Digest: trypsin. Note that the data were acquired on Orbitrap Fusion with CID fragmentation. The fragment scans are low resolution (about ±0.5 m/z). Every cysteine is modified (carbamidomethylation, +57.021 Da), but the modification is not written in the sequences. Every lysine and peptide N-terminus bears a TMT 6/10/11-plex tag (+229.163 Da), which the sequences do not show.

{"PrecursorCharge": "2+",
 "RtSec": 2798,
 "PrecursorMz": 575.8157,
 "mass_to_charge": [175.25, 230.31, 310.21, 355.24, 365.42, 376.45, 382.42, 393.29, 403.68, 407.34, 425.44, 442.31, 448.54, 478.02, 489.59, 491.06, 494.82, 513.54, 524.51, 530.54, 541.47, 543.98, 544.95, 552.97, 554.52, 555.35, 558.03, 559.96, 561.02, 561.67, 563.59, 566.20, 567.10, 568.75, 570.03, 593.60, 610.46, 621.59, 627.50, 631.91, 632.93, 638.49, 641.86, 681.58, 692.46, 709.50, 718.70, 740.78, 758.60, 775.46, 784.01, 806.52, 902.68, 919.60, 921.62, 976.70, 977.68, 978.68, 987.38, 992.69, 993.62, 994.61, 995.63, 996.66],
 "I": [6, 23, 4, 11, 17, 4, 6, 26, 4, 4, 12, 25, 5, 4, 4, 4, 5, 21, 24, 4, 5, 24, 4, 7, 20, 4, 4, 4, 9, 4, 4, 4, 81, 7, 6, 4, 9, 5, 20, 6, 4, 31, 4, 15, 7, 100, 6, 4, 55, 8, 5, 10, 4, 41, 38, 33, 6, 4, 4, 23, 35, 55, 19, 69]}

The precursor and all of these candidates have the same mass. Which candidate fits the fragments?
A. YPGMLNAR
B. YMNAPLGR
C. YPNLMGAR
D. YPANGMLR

The answer is B.

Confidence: almost certain, 99%
Peak labels: 175.25 (y1), 365.42 (a1), 393.29 (b1), 425.44 (y4-NH3), 442.31 (y4), 513.54 (y5), 524.51 (b2), 567.10 (p-H2O^2+), 610.46 (a3), 627.50 (y6), 638.49 (b3), 692.46 (b4-NH3), 709.50 (b4), 758.60 (y7), 806.52 (b5), 902.68 (b6-NH3), 919.60 (b6), 976.70 (b7), 977.68 (b7 M+1)